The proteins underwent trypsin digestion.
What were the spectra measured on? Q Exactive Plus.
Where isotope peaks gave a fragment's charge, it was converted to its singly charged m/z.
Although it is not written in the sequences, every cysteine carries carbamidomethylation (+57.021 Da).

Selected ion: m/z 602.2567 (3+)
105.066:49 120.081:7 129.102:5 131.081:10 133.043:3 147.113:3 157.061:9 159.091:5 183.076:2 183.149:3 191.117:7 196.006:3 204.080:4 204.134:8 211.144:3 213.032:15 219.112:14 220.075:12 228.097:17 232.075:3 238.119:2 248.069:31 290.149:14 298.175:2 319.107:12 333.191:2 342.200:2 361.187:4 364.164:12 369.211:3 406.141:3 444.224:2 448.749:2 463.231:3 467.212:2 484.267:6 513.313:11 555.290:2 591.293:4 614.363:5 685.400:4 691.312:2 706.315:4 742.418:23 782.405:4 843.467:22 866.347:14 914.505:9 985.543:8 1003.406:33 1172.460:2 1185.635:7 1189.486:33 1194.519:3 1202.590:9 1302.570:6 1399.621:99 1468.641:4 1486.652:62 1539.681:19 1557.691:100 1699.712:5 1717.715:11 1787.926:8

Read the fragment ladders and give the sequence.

The precursor is at m/z 602.2567, its charge is 3+, and its neutral mass is 1803.748 Da.

For the y series, read from the C-terminus and start from water plus a proton (19.018):
y1 147.113: +128.095 = K
y2 204.134: +57.021 = G
y3 364.164: +160.030 = C(+57.02)
y4 463.231: +99.067 = V
y5 591.293: +128.062 = Q
y6 706.315: +115.022 = D
y7 866.347: +160.032 = C(+57.02)
y8 1003.406: +137.059 = H
y9 1189.486: +186.080 = W
y10 1302.570: +113.084 = L/I
y11 1399.621: +97.051 = P
y12 1486.652: +87.031 = S
y13 1557.691: +71.039 = A
y14 1717.715: +160.024 = C(+57.02)
From the final y ion to the whole peptide (MH+): 87.04 = S

Beginning at a proton (1.007), read the b ions from the N-terminus:
b2 248.069: +247.062 = possibly C(+57.02) + S
b3 319.107: +71.038 = A
b4 406.141: +87.034 = S

The peptide matched here is SCASPLWHCDQVCGK; its mass is calculated as 1803.749 Da. Caveat: nothing in these steps tells L from I.

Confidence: almost certain, 99%
Peak labels: 147.113 (y1), 204.134 (y2), 364.164 (y3), 463.231 (y4), 591.293 (y5), 706.315 (y6), 866.347 (y7), 1003.406 (y8), 1189.486 (y9), 1302.570 (y10), 1399.621 (y11), 1486.652 (y12), 1557.691 (y13), 1717.715 (y14), 248.069 (b2), 319.107 (b3), 406.141 (b4), 129.102 (y1-H2O), 1172.460 (y9-NH3), 691.312 (y11-H2O++), 1468.641 (y12-H2O), 1539.681 (y13-H2O), 1699.712 (y14-H2O), 220.075 (a2), 183.149 (int. PL-CO), 204.080 (int. CA-CO), 211.144 (int. PL), 232.075 (int. CA), 298.175 (int. SPL), 369.211 (int. ASPL), 133.043 (imm C(cam)), 159.091 (imm W)